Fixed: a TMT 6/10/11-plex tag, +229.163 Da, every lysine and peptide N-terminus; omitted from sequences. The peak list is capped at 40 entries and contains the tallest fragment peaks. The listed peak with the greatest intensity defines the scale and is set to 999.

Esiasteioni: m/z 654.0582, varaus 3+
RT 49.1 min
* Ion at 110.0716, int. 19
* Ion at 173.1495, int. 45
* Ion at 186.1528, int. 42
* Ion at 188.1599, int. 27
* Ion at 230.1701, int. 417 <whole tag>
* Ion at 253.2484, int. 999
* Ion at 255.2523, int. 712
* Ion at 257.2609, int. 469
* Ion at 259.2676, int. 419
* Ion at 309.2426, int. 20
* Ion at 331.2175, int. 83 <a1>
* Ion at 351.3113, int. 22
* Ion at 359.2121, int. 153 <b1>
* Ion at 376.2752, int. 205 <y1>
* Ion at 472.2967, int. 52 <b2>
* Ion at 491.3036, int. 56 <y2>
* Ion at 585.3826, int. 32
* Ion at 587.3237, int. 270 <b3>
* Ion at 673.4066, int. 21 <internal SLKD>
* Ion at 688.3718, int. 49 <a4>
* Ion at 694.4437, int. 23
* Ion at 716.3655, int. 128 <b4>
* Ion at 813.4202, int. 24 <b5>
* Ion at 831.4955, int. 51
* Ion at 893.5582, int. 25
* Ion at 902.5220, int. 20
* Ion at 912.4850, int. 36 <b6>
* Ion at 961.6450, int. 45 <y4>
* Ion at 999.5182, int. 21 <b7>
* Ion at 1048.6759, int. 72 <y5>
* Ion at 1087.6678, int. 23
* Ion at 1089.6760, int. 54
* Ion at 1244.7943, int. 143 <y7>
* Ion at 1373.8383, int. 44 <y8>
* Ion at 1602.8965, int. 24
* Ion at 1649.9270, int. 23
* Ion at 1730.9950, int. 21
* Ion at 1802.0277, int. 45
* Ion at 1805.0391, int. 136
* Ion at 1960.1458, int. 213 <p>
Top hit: ELDEPVSLKDK, probability 0.99
Mods: only the fixed ones | Calculated mass: 1959.1497 Da | Matched intensity: 38% | Bonds covered: 9 of 10 | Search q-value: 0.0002 | From protein: Calnexin homolog (KIW84_071049, A0A9D4ZT44) | Measured neutral mass: 1959.153 Da | Order taken from the database: L8-K9

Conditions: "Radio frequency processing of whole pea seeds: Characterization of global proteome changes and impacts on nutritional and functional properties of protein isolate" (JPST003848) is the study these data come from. The origin of the sample is Lathyrus oleraceus subsp. oleraceus. Experimental condition: material: seed protein isolate. The digest was prepared with trypsin. Instrument used: Q Exactive.